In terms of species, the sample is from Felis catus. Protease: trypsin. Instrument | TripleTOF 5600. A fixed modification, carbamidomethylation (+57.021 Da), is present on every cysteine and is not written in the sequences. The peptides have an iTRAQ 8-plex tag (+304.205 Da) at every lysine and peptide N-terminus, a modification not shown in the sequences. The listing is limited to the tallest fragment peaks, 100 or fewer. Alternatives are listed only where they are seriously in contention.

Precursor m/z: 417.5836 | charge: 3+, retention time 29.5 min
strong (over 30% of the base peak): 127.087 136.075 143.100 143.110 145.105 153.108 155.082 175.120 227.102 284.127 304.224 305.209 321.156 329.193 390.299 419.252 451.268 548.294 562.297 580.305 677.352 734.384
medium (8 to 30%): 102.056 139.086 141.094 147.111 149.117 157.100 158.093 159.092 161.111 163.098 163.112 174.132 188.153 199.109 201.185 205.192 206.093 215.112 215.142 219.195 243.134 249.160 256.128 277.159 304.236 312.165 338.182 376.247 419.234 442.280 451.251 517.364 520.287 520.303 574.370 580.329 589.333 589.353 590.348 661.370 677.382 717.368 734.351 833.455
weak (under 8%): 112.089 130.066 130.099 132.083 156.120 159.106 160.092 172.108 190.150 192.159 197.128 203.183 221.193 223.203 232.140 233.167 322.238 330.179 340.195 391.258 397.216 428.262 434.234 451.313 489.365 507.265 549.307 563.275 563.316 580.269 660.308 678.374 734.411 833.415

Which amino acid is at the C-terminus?
It is arginine (R).

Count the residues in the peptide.
Residues: 8.

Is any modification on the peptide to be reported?
No, there is none to report.

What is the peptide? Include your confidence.
LVGPELYR 0.99

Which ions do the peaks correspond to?
580.305 -> y4, 175.120 -> y1, 734.384 -> y6, 136.075 -> imm(Y), 451.268 -> y3, 677.352 -> y5, 390.299 -> a1, 321.156 -> y2-NH3, 562.297 -> y4-H2O, 158.093 -> y1-NH3, 338.182 -> y2, 517.364 -> b2, 833.455 -> y7, 717.368 -> y6-NH3, 102.056 -> imm(E), 434.234 -> y3-NH3, 330.179 -> y5-H2O^2, 563.275 -> y4-NH3, 489.365 -> a2

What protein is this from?
Epiplakin 1 (EPPK1, A0ABI7VST6), residues 996 to 1003.

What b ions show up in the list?
b2.

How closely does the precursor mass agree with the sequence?
The mass error is -3.8 ppm, as the calculated m/z is 417.5852.

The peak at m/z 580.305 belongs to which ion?
It is y4 at m/z 580.305: the last 4 residues (ELYR), charge 1+.